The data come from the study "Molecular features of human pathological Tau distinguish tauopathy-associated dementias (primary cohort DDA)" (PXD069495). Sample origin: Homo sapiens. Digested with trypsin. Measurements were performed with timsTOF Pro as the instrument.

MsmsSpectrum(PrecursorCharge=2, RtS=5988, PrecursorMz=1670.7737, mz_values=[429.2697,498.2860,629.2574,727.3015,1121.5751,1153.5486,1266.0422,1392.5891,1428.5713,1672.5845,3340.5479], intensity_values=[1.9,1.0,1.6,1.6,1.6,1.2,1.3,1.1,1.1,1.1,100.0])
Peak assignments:
1392.59	y(11)
498.29	b(5)
3340.55	precursor
Match: VDIVAINDPFIDLNYM[+15.9949]VYM[+15.9949]FQYDSTHGK
Match confidence: weak
Neutral mass: 3339.533 Da